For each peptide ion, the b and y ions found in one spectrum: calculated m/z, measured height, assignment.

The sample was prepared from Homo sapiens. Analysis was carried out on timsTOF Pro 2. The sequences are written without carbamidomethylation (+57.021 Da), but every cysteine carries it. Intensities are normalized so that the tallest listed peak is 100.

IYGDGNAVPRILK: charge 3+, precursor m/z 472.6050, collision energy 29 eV
260.1969;67 [y2]
455.7953;10 [y8 2+]
484.3060;38 [y9 2+]
529.3820;40 [y4]
570.3302;52 [y11 2+]
620.2675;27 [b6]
626.4348;100 [y5]
651.8619;56 [y12 2+]
725.5032;50 [y6]
796.5403;85 [y7]
910.5833;35 [y8]
967.6047;30 [y9]
1043.5269;43 [b10]
1082.6317;17 [y10]
1139.6531;31 [y11]

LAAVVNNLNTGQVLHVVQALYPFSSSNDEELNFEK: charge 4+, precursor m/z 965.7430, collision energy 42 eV
355.2340;45 [b4]
423.2238;31 [y3]
537.2667;34 [y4]
650.3508;58 [y5]
656.2886;51 [y11 2+]
779.3934;38 [y6]
821.8652;65 [y14 2+]
903.3969;68 [y15 2+]
908.4360;43 [y7]
936.0285;62 [b18 2+]
959.9389;59 [y16 2+]
971.5471;68 [b19 2+]
1023.4630;46 [y8]
1028.0891;100 [b20 2+]
1067.5844;15 [b11]
1109.6207;46 [b21 2+]
1195.6429;33 [b12]
1224.5378;61 [y10]
1311.5699;6 [y11]
1398.6019;25 [y12]
1545.6704;12 [y13]
1642.7231;21 [y14]

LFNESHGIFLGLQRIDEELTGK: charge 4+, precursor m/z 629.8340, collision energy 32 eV
261.1598;46 [b2]
305.1819;51 [y3]
375.2027;34 [b3]
418.2660;58 [y4]
504.2453;23 [b4]
547.3086;22 [y5]
676.3512;34 [y6]
679.8674;60 [y12 2+]
728.8828;88 [b13 2+]
736.4094;51 [y13 2+]
785.3577;45 [b7]
791.3781;32 [y7]
809.9436;64 [y14 2+]
894.9963;60 [y16 2+]
898.4418;42 [b8]
904.4622;73 [y8]
963.5258;27 [y17 2+]
985.5101;33 [b17 2+]
1007.0418;100 [y18 2+]
1045.5101;27 [b9]
1050.0315;43 [b18 2+]
1071.5631;42 [y19 2+]

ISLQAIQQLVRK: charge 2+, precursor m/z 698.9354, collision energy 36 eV
303.2139;72 [y2]
402.2823;84 [y3]
442.2660;15 [b4]
513.3031;37 [b5]
515.3664;39 [y4]
626.3872;84 [b6]
643.4250;85 [y5]
754.4457;35 [b7]
771.4835;100 [y6]
882.5043;64 [b8]
884.5676;89 [y7]
955.6047;38 [y8]
995.5884;68 [b9]
1083.6633;56 [y9]
1094.6569;51 [b10]
1196.7473;85 [y10]
1283.7794;35 [y11]

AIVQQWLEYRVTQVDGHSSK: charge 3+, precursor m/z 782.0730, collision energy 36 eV
321.1768;35 [y3]
412.2554;32 [b4]
515.2573;37 [y5]
540.3140;37 [b5]
630.2842;45 [y6]
644.3458;66 [b10 2+]
688.8495;100 [y12 2+]
726.3933;21 [b6]
729.3526;15 [y7]
753.3708;49 [y13 2+]
809.9128;41 [y14 2+]
839.4774;16 [b7]
857.4112;36 [y8]
902.9525;42 [y15 2+]
958.4589;45 [y9]
966.9818;68 [y16 2+]
1031.0111;64 [y17 2+]
1057.5272;42 [y10]
1080.5453;74 [y18 2+]
1137.0873;44 [y19 2+]
1376.6917;24 [y12]
1618.8184;26 [y14]

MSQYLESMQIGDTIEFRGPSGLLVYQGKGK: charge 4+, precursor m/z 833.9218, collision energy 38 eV
347.1384;56 [b3]
389.2507;73 [y4]
446.7662;67 [y8 2+]
510.2017;40 [b4]
517.3093;54 [y5]
531.8190;62 [y10 2+]
623.2858;65 [b5]
680.3726;49 [y6]
752.3284;44 [b6]
779.4410;53 [y7]
839.3604;51 [b7]
868.4781;31 [y16 2+]
892.5251;64 [y8]
925.0201;100 [y17 2+]
970.4009;27 [b8]
975.5440;60 [y18 2+]
1015.4715;50 [b17 2+]
1033.0575;46 [y19 2+]
1061.5682;76 [y20 2+]
1062.6306;31 [y10]
1098.4595;40 [b9]
1118.1102;59 [y21 2+]
1149.6626;41 [y11]
1182.1395;74 [y22 2+]
1211.5435;37 [b10]
1246.7155;27 [y12]
1247.6598;34 [y23 2+]
1291.1758;62 [y24 2+]
1383.5919;42 [b12]

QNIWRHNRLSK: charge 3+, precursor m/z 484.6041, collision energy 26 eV
377.7196;71 [y6 2+]
455.7701;51 [y7 2+]
503.3300;27 [y4]
548.8098;54 [y8 2+]
605.3518;92 [y9 2+]
609.8338;43 [b9 2+]
617.3729;100 [y5]
653.3498;46 [b10 2+]
662.3733;78 [y10 2+]
754.4318;43 [y6]
835.4322;24 [b6]
949.4751;46 [b7]

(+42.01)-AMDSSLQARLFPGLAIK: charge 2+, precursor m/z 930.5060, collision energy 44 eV
245.0954;31 [b2]
260.1969;62 [y2]
360.1224;25 [b3]
501.3395;56 [y5]
598.3923;100 [y6]
647.2705;18 [b6]
858.5447;14 [y8]
1002.4673;33 [b9]
1115.5514;43 [b10]
1262.6198;38 [b11]
1529.7781;40 [b14]

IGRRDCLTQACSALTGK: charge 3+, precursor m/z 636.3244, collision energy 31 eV
204.1343;78 [y2]
305.1819;82 [y3]
418.2660;65 [y4]
468.2344;56 [y9 2+]
550.7851;58 [b9 2+]
666.3190;47 [b11 2+]
709.8350;63 [b12 2+]
736.3658;100 [y7]
745.3536;65 [b13 2+]
801.8956;52 [b14 2+]
807.4029;27 [y8]
852.4194;54 [b15 2+]
880.9302;81 [b16 2+]
972.5043;42 [b8]
1149.5933;17 [y11]
1309.6239;60 [y12]

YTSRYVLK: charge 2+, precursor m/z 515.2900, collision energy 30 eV
260.1969;23 [y2]
265.1183;7 [b2]
359.2653;10 [y3]
508.2514;29 [b4]
522.3286;4 [y4]
671.3148;21 [b5]
678.4297;7 [y5]
765.4617;48 [y6]
770.3832;100 [b6]
866.5094;7 [y7]
883.4672;44 [b7]

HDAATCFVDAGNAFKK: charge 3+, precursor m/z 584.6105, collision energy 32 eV
248.6112;14 [b5 2+]
253.0931;16 [b2]
275.2078;13 [y2]
324.1302;17 [b3]
328.6265;14 [b6 2+]
332.6925;15 [y6 2+]
368.2110;16 [y7 2+]
395.1674;10 [b4]
402.1607;16 [b7 2+]
422.2762;13 [y3]
425.7245;22 [y8 2+]
451.6949;10 [b8 2+]
475.2587;22 [y9 2+]
493.3133;12 [y4]
496.2150;22 [b5]
509.2084;11 [b9 2+]
544.7269;11 [b10 2+]
548.7929;20 [y10 2+]
607.3562;9 [y5]
628.8082;15 [y11 2+]
630.2591;11 [b12 2+]
656.2457;79 [b6]
664.3777;50 [y6]
665.7776;8 [b13 2+]
679.3321;8 [y12 2+]
714.8506;16 [y13 2+]
735.4148;28 [y7]
750.3692;15 [y14 2+]
803.3141;85 [b7]
803.3594;9 [b15 2+]
807.8827;1 [y15 2+]
850.4418;100 [y8]
902.3825;20 [b8]
949.5101;43 [y9]
1017.4095;17 [b9]
1088.4465;8 [b10]
1096.5786;17 [y10]
1145.4680;6 [b11]
1256.6093;1 [y11]
1259.5110;8 [b12]
1330.5481;6 [b13]